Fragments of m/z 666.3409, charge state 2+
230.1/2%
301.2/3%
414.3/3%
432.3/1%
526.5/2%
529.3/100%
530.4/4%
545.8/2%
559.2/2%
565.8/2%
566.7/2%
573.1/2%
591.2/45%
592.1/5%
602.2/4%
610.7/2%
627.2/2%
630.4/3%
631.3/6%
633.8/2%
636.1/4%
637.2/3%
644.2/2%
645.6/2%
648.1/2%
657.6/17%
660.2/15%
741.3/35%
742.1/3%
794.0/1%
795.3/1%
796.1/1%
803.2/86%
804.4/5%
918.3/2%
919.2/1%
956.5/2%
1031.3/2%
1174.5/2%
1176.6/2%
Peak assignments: 529.3 b_3; 803.2 y_8; 591.2 y_6; 741.3 b_5; 657.6 p-H2O²⁺; 804.4 y_8 M+1; 592.1 y_6 M+1; 530.4 b_3 M+1; 301.2 b_1; 414.3 b_2; 742.1 b_5 M+1; 918.3 y_9; 919.2 y_9 M+1
Leading candidate: [TMT6plex]-ALDPDSGANSR
Match confidence: 99%
Competing matches: none
Modifications: a TMT 6/10/11-plex tag on the N-terminus
Elemental formula: C51[13C]4H91N16[15N]O21
Explained intensity: 81%
Cleavages seen: 4 of 10
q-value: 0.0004
Protein match: Protocadherin-16 (Dchs1, E9PVD3)
Observed mass: 1330.667 Da

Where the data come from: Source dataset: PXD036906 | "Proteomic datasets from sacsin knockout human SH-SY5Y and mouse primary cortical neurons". Origin (species): Mus musculus. Protease: trypsin. For these spectra the fragmentation method was CID. Fragments were measured at unit resolution, so match them within 0.5 m/z.